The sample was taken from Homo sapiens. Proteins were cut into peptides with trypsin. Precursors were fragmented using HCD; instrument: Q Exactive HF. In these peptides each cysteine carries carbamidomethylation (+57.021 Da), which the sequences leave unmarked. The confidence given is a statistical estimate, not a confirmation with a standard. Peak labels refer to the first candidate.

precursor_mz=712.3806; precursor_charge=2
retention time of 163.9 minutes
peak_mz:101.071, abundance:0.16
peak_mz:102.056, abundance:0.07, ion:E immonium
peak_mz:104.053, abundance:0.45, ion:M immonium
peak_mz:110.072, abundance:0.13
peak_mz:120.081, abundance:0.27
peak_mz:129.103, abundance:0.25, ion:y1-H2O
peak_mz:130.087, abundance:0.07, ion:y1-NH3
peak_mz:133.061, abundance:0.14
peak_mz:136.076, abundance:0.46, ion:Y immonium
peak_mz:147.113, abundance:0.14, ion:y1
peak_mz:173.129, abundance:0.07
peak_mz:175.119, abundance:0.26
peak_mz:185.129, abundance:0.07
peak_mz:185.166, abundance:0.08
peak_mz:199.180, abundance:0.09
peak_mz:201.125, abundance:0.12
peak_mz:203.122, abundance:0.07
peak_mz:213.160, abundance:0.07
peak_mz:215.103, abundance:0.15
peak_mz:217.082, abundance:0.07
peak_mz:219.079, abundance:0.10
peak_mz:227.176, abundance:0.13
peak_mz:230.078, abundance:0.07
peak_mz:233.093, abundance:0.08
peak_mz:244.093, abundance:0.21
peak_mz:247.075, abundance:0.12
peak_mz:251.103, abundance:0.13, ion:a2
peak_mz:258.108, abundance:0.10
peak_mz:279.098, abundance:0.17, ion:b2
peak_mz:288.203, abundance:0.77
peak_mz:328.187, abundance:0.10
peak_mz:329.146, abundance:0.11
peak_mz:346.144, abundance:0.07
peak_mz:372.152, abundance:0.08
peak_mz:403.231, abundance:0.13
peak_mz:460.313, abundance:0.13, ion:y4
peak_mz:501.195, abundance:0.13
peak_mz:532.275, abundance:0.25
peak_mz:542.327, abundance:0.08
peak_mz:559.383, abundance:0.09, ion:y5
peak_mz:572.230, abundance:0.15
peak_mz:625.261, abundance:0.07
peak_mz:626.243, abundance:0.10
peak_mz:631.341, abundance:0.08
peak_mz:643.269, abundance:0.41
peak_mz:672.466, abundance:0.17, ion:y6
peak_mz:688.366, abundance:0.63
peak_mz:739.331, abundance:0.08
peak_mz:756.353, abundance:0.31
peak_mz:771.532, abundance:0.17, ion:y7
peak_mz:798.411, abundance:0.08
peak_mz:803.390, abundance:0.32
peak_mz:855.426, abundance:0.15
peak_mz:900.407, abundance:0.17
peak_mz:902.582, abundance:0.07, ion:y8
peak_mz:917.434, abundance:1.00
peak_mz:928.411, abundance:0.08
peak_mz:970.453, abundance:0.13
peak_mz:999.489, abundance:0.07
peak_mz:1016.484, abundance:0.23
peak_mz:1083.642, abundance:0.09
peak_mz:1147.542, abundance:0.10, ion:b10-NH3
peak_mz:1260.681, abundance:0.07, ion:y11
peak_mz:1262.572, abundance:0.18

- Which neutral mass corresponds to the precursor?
  Subtract 1.00728 from the m/z and multiply the result by 2: 1422.747 Da.

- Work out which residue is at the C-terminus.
  K, that is, lysine.

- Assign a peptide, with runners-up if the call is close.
  YDENMVLVSLLK - 0.99

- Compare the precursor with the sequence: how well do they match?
  The calculated value is m/z 712.3787, and the resulting error is +2.7 ppm.